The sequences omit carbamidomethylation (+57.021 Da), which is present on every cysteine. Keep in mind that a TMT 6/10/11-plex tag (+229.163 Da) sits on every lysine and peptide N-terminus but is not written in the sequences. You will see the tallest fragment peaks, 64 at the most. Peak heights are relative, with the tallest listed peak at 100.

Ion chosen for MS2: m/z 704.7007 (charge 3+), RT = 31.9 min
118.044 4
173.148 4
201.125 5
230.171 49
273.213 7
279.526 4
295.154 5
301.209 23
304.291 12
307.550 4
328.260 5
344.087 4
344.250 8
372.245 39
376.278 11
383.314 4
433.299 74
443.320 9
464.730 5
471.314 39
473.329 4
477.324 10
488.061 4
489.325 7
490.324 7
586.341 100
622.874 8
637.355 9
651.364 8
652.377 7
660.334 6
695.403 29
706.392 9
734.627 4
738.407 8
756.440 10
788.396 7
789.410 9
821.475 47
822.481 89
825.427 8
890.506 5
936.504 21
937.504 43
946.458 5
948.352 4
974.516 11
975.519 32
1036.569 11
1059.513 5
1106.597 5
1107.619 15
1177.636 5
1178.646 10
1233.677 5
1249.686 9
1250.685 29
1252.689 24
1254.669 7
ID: CAQAQTGIDLSTCTK [0.90]
Mass error: +2.2 ppm
Explained intensity: 12%
Cleavages seen: 8 of 14
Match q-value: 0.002
Order not fixed by the main ion series: C1-A4, T6-G7, I8-L10
Fragment ions: tag ion (230.17); y1 (376.28); y2 (477.32); y3 (637.36); y5 (825.43); y4 (738.41); b5 (788.40); b4 (660.33); b7 (946.46)

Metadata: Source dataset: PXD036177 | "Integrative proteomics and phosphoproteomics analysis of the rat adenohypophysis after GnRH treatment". The biological material was derived from Rattus norvegicus. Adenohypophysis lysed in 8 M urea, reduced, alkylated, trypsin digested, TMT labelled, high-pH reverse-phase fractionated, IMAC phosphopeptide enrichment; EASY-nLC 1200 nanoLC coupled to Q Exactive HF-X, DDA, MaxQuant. Sample details: material: adenohypophysis; multiplexed conditions: negative control and GnRH (gonadorelin) treated. The peptides come from proteins digested with trypsin. The experiment used HCD for fragmentation.